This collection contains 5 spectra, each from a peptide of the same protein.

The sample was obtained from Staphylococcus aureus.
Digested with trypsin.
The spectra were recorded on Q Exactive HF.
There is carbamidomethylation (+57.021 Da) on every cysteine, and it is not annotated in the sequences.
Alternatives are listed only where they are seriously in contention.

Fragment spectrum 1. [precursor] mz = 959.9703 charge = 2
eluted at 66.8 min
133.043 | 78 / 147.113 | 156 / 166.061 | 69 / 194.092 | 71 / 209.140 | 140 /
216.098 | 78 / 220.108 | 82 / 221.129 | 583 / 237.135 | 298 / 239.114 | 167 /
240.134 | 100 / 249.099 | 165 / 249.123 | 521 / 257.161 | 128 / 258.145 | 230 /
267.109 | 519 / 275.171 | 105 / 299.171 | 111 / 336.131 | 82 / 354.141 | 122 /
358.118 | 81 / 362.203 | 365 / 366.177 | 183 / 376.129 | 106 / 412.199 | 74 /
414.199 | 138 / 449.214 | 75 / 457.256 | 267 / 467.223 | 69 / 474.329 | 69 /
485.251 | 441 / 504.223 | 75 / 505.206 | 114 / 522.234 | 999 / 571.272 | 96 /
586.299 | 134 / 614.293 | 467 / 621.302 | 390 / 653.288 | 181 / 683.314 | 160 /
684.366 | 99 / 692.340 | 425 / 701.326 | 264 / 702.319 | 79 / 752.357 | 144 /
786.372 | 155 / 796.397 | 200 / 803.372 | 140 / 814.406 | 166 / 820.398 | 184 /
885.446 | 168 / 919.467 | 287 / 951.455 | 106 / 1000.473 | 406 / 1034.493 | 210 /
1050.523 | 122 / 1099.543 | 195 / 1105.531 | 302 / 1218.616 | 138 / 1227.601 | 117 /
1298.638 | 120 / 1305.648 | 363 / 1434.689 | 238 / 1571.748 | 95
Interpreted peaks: y4 (522.234), a2 (221.129), b2 (249.123), HE internal (267.109), b5 (614.293), b4 (485.251), y6 (692.340), b9 (1000.473), y5 (621.302), y3 (362.203), y12 (1305.648), y10 (1105.531), VH internal (237.135), y8 (919.467), a4 (457.256), b6 (701.326), y13 (1434.689), y2-NH3 (258.145), y9 (1034.493), b7-H2O (796.397), b10 (1099.543), y7 (820.398), VHE internal (366.177), b8 (885.446), HE-CO internal (239.114), b7 (814.406), HE-H2O internal (249.099), b6-H2O (683.314), y1 (147.113), y14++ (786.372), y7-NH3 (803.372), VH-CO internal (209.140), ADVQ internal (414.199), y11 (1218.616), a5 (586.299), y2-H2O (257.161), HES internal (354.141), b12 (1298.638), b11 (1227.601), y4-NH3 (505.206), VQA internal (299.171), CSQ internal (376.129), p-NH3++ (951.455), y2 (275.171), y14 (1571.748), HES-H2O internal (336.131), CSQ-H2O internal (358.118), immonium C(cam) (133.043), SQ internal (216.098), y4-H2O (504.223), HESL internal (467.223)
Shortlist:
1) TFVHESLADVQAVCSQK | firm

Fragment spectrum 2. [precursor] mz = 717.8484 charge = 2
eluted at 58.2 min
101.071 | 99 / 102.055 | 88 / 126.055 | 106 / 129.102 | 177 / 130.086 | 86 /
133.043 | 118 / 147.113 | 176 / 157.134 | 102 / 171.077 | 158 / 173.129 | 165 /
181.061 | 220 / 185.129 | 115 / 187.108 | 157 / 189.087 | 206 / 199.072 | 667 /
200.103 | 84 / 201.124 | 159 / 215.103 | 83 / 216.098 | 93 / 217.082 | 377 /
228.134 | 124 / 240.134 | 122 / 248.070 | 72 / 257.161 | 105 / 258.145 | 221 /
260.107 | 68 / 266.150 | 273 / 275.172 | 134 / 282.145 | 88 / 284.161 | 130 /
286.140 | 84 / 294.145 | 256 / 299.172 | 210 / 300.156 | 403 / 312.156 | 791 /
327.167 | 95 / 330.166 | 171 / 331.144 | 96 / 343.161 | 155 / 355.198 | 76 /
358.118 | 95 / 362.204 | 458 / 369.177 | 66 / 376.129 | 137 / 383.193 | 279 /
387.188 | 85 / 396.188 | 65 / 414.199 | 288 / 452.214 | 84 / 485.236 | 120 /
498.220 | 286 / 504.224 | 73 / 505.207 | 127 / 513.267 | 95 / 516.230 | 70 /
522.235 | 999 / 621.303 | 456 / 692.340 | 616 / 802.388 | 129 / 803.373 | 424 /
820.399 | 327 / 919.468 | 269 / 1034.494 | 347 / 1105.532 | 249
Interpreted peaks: y4 (522.235), b3-H2O (312.156), b2-H2O (199.072), y6 (692.340), y3 (362.204), y5 (621.303), y7-NH3 (803.373), LAD internal (300.156), b2 (217.082), y9 (1034.494), y7 (820.399), ADVQ internal (414.199), b5-H2O (498.220), b4-H2O (383.193), y8 (919.468), y10 (1105.532), y2-NH3 (258.145), VQA internal (299.172), a2 (189.087), y1-H2O (129.102), y1 (147.113), b3 (330.166), SL-CO internal (173.129), SL internal (201.124), DV-CO internal (187.108), DVQ internal (343.161), CSQ internal (376.129), y2 (275.172), y7-H2O (802.388), y4-NH3 (505.207), VQ internal (228.134), immonium C(cam) (133.043), LA internal (185.129), y2-H2O (257.161), LA-CO internal (157.134), immonium Q (101.071), AVC internal (331.144), CSQ-H2O internal (358.118), SQ internal (216.098), a1 (102.055), y1-NH3 (130.086), SLAD internal (387.188), ADV internal (286.140), QA internal (200.103), DV internal (215.103), y4-H2O (504.224), CS internal (248.070), b5 (516.230), VC internal (260.107)
Shortlist:
1) ESLADVQAVCSQK | firm

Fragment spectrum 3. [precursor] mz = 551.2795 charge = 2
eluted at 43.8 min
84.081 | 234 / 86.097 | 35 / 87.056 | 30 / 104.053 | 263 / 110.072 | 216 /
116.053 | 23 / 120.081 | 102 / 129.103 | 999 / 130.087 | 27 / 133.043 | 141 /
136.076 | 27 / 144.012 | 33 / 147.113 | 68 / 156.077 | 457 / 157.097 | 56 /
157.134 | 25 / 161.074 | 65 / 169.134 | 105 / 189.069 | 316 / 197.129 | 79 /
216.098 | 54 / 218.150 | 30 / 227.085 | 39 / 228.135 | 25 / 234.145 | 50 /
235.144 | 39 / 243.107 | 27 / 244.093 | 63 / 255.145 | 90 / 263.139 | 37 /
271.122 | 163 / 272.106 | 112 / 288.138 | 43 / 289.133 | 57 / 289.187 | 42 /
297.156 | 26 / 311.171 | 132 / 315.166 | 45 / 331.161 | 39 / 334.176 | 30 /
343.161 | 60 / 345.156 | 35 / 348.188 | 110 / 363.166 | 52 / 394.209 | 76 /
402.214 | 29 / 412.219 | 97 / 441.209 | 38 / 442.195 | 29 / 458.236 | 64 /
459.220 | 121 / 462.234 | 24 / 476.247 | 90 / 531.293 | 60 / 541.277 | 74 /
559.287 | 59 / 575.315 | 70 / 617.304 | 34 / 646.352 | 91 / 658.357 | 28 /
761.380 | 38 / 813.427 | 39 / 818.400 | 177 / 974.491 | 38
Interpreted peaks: y1 (156.077), immonium K-NH3 (84.081), immonium H (110.072), b2-H2O (271.122), a1 (133.043), PVN internal (311.171), b2-NH3 (272.106), immonium F (120.081), PVNT internal (412.219), y2 (255.145), PVNTF internal (559.287), b2 (289.133), NTF internal (363.166), VNT internal (315.166), y7 (813.427), NTF-H2O internal (345.156), y5 (617.304), immonium N (87.056), y3 (402.214), PVNTFV internal (658.357), VNT-H2O internal (297.156), VNTF internal (462.234)
Shortlist:
1) CKPVNTFVH | firm

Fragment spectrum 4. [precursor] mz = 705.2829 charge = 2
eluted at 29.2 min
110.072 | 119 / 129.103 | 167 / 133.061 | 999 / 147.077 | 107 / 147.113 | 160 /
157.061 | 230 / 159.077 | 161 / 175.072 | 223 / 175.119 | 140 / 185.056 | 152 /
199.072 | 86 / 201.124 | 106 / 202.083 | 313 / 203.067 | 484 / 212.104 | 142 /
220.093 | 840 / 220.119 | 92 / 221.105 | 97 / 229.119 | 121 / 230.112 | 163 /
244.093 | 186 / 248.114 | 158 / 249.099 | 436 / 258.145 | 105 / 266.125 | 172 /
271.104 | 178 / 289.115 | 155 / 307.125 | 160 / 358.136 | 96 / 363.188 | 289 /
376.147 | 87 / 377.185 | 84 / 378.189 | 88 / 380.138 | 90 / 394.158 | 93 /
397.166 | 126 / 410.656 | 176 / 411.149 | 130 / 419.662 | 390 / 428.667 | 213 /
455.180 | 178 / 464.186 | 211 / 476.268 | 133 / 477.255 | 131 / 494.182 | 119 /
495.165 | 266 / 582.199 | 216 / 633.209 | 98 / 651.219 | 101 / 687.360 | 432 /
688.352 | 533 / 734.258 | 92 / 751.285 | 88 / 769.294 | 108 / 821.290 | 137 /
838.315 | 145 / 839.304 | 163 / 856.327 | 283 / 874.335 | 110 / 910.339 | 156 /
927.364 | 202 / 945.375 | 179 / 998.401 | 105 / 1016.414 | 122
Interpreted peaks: y1 (133.061), y2 (220.093), y2-NH3 (203.067), b2-NH3 (249.099), y2-H2O (202.083), b8-H2O (856.327), b4-NH3 (495.165), SS-H2O internal (157.061), SS internal (175.072), b5-NH3 (582.199), b8-H2O++ (428.667), b9-H2O++ (464.186), b9-H2O (927.364), b9 (945.375), b2 (266.125), SAA internal (230.112), SA internal (159.077), y3 (307.125), b2-H2O (248.114), y3-H2O (289.115), SAA-H2O internal (212.104), b3 (397.166), b10 (1016.414), b4-H2O (494.182), immonium H (110.072), b8 (874.335), b7-H2O (769.294), SS-CO internal (147.077), b10-H2O (998.401), y4 (394.158), b3-NH3 (380.138), y4-H2O (376.147)
Shortlist:
1) QHMDSSTSAASSSN | firm

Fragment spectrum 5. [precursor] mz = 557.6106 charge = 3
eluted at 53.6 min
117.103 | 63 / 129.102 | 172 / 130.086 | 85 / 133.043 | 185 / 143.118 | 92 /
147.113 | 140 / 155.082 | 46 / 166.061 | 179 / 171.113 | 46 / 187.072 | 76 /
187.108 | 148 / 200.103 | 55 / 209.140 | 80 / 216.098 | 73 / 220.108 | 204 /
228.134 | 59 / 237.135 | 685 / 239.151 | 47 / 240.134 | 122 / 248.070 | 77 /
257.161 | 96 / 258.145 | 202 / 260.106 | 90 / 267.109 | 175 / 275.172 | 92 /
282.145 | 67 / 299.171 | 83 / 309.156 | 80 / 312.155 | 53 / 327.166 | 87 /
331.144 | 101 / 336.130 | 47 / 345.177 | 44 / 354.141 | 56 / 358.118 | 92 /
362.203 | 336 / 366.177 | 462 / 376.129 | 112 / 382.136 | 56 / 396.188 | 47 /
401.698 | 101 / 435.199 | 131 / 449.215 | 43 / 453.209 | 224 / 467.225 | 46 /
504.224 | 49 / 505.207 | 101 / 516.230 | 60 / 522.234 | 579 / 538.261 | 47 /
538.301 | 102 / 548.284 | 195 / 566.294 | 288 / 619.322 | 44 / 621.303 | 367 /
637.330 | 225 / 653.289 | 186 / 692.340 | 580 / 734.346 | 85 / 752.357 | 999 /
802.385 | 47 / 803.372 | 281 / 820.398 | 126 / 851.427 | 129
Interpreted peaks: b7 (752.357), b2 (237.135), y6 (692.340), y4 (522.234), b3 (366.177), y5 (621.303), y3 (362.203), b5 (566.294), y7-NH3 (803.372), b6 (637.330), b4 (453.209), y2-NH3 (258.145), b5-H2O (548.284), immonium C(cam) (133.043), HE internal (267.109), y1-H2O (129.102), y1 (147.113), b4-H2O (435.199), b8 (851.427), y7 (820.398), CSQ internal (376.129), a5 (538.301), y7-H2O++ (401.698), y4-NH3 (505.207), AVC internal (331.144), y2-H2O (257.161), y2 (275.172), AV-CO internal (143.118), CSQ-H2O internal (358.118), VC internal (260.106), b7-H2O (734.346), y1-NH3 (130.086), VQA internal (299.171), a2 (209.140), CS internal (248.070), AD internal (187.072), SQ internal (216.098), VQ internal (228.134), HES internal (354.141), QA internal (200.103), y4-H2O (504.224), HES-H2O internal (336.130), y7-H2O (802.385), AV internal (171.113), HESL internal (467.225), b6-H2O (619.322), y3-NH3 (345.177)
Shortlist:
1) VHESLADVQAVCSQK | firm

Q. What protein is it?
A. Ribonuclease pancreatic (RNASE1, P61823, Bos taurus).

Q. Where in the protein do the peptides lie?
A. QHMDSSTSAASSSN (37-50), CKPVNTFVH (66-74), TFVHESLADVQAVCSQK (71-87), VHESLADVQAVCSQK (73-87), ESLADVQAVCSQK (75-87).

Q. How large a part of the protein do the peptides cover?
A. The protein has 150 residues and they cover 36 of them (24%).